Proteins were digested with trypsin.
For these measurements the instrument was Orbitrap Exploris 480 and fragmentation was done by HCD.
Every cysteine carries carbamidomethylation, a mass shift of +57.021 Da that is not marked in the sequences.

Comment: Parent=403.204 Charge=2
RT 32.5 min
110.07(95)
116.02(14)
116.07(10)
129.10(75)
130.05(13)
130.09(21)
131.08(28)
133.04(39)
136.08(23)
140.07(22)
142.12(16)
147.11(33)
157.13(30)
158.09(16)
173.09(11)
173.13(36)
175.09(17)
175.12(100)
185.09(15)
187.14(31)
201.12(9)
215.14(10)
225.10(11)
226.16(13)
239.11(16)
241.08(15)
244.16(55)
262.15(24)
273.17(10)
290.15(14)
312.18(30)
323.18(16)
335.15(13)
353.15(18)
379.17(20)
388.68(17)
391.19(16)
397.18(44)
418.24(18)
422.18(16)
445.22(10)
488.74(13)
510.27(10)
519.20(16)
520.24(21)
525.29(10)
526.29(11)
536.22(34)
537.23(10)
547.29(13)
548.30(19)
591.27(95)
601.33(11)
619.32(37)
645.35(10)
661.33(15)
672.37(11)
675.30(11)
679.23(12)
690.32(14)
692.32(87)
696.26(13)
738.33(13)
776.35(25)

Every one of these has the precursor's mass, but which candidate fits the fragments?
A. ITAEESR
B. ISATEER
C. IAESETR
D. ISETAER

A, i.e. ITAEESR.

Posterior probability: 0.99
Fragment annotation:
158.09,y1-NH3
175.12,y1
187.14,a2
215.14,b2
262.15,y2
391.19,y3
520.24,y4
591.27,y5
692.32,y6
Further peaks fit a co-eluting peptide: HTSALCNSCR (3+), giving b2 239.11, y2 335.15, b4 397.18, y3 422.18, b5 510.27, y5 696.26